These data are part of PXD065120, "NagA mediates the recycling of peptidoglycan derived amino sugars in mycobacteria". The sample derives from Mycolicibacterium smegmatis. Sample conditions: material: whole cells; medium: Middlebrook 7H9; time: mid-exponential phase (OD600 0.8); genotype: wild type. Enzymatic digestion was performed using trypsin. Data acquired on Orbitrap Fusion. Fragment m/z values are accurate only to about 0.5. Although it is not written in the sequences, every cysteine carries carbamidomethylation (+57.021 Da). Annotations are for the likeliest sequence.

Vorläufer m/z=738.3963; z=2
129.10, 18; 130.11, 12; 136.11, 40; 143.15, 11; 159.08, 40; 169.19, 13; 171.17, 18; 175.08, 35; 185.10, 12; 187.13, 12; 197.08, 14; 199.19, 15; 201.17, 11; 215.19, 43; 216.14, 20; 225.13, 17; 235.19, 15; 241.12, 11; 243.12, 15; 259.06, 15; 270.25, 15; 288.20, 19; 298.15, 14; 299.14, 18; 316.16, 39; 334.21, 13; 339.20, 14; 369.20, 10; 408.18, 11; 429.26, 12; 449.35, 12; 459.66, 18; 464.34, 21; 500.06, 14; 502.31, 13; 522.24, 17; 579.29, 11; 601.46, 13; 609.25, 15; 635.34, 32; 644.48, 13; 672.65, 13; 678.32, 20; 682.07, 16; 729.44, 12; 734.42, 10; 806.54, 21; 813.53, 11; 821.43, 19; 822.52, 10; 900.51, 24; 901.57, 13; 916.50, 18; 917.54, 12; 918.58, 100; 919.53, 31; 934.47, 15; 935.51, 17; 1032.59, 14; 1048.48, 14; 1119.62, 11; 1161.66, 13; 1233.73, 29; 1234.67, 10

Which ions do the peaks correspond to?
136.11 = immonium Y, 175.08 = y1, 215.19 = a2, 225.13 = b2-18, 243.12 = b2, 270.25 = y2-18, 288.20 = y2, 339.20 = b4-18, 522.24 = y4, 635.34 = y5, 729.44 = parent-18^2+, 734.42 = y6, 821.43 = y7, 822.52 = y7 13C, 900.51 = y8-18, 901.57 = y8-18 13C, 918.58 = y8, 919.53 = y8 13C, 1032.59 = y9, 1119.62 = y10, 1233.73 = y12, 1234.67 = y12 13C

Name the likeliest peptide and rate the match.
ELGGSNPSVLAYIR
How sure: 99%
Other possibilities: n/a

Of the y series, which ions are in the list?
y1, y2, y4, y5, y6, y7, y8, y9, y10 and y12.